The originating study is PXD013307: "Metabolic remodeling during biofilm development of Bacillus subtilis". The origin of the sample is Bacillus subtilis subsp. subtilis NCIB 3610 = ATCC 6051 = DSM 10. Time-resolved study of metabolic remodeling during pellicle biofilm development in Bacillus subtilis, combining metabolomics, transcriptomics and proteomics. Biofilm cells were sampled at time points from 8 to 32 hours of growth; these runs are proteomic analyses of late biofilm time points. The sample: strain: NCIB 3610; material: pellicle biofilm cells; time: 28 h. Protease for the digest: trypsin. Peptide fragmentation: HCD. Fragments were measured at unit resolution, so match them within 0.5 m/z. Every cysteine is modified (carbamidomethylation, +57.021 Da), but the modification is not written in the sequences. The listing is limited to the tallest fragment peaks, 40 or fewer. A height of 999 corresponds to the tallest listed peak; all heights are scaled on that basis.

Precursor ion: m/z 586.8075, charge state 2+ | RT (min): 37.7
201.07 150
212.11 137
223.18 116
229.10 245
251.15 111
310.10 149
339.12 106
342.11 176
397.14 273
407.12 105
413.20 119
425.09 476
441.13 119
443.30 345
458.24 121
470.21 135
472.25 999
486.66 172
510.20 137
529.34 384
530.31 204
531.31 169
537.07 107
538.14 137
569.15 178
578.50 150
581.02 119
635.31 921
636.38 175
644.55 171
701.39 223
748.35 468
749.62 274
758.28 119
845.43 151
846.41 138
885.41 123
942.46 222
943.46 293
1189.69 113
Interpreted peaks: y(4) 472.25 | y(5) 635.31 | y(6) 748.35 | y(9)²⁺ 529.34 | b(4) 425.09 | b(5) 538.14 | b(4)-H2O 407.12 | a(4) 397.14 | a(5) 510.20 | y(7)²⁺ or b(8)²⁺ 443.30 | y(7) or b(8) 885.41 | y(5) iso1 636.38
Best candidate: DGDHIYALLR
P(correct): 0.99
Modified residues: none | Formula: C52H81N15O16 | Calculated mass: 1171.5986 Da | Mass error: +1.6 ppm | Protein's organism: Bacillus subtilis | Neutral mass: 1171.600 Da | Order not fixed by the main ion series: G2-H4, A7-R10